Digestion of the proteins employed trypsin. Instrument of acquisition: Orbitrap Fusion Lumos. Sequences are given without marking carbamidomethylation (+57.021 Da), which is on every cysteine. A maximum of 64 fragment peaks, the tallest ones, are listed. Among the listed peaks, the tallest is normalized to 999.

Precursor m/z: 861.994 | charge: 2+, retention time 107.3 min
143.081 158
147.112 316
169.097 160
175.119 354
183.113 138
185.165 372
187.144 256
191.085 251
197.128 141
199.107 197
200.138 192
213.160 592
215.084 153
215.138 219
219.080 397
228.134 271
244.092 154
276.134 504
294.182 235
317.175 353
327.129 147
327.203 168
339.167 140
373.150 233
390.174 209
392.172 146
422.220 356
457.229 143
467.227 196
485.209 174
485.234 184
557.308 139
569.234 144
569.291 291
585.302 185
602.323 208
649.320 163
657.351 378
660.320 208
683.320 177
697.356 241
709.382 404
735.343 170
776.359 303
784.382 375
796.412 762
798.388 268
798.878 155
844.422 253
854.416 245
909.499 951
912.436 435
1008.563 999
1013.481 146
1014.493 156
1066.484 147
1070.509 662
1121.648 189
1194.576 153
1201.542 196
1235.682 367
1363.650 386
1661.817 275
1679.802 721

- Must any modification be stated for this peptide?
  Negative.

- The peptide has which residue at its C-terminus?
  Lysine, K.

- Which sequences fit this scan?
  VLFQNIVLSGGSTLFK
Posterior probability: 0.99

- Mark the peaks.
  147.112 → y1
185.165 → a2
213.160 → b2
294.182 → y2
327.203 → NIV internal
390.174 → FQN internal
585.302 → b5-17
602.323 → b5
709.382 → y7
796.412 → y8
909.499 → y9
1008.563 → y10
1121.648 → y11
1235.682 → y12